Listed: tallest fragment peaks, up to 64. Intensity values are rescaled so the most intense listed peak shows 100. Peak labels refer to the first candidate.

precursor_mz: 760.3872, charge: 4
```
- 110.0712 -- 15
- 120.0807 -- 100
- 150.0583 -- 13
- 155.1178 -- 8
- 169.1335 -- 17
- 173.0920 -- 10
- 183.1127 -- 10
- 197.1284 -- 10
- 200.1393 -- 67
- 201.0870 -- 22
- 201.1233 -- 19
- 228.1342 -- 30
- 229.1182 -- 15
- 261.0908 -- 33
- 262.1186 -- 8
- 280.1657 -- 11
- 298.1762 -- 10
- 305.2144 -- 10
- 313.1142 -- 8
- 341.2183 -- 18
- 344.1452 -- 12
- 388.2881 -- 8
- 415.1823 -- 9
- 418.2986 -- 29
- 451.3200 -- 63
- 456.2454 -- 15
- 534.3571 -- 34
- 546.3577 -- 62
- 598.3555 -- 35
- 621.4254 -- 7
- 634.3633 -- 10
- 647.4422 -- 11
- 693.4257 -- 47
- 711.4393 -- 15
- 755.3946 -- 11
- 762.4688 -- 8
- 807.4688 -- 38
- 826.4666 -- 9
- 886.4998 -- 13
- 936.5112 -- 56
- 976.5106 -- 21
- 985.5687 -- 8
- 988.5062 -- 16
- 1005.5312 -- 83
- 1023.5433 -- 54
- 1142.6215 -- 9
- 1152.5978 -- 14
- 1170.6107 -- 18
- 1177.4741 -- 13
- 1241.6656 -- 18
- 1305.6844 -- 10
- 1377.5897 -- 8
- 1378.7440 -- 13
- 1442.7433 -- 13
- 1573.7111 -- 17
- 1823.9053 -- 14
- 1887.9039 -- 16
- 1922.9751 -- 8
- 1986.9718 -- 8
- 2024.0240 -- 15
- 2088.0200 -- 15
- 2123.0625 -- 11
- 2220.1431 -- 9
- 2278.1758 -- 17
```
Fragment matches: 110.0712 -> imm H; 120.0807 -> imm F; 200.1393 -> a2; 228.1342 -> b2; 280.1657 -> int PVT-H2O; 298.1762 -> int PVT; 305.2144 -> cleaved tag; 341.2183 -> b3; 344.1452 -> int DID; 415.1823 -> int DIDA; 451.3200 -> y1; 456.2454 -> b4; 534.3571 -> y2-CH4SO; 598.3555 -> y2; 647.4422 -> y3-CH4SO; 693.4257 -> y3-H2O; 711.4393 -> y3; 755.3946 -> b7; 762.4688 -> y4-CH4SO; 826.4666 -> y4; 1305.6844 -> y8; 1378.7440 -> y9-CH4SO; 1442.7433 -> y9; 1823.9053 -> y13-CH4SO; 1887.9039 -> y13; 1922.9751 -> y14-CH4SO; 1986.9718 -> y14; 2024.0240 -> y15-CH4SO; 2088.0200 -> y15; 2220.1431 -> y17-CH4SO
Candidate: NLLDIDAPVTVC[+57.0215]GDIHGQFFDLM[+15.9949]K[+304.2071] (0.99)
PTMs: carbamidomethylation on C12, oxidation on M23 and a TMTpro tag on K24
Monoisotopic mass: 3037.5214 Da
Share of listed intensity explained: 48%
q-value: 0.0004
Source protein: Protein phosphatase 3 catalytic subunit alpha (Ppp3ca, P63329)
Residues: 77-100
Species: Rattus norvegicus
Stretches of unproven order: N1-L2, I5-A7, P8-V9, C12-I15, G17-F20

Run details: Sampled organism(s): Rattus norvegicus. The sample: material: hippocampus; time: young adult (8 weeks old at start); tmt mix: ethanol gavage and water gavage rats; fraction: 22. Enzymatic digestion was performed using trypsin. Spectra were acquired on Q Exactive HF.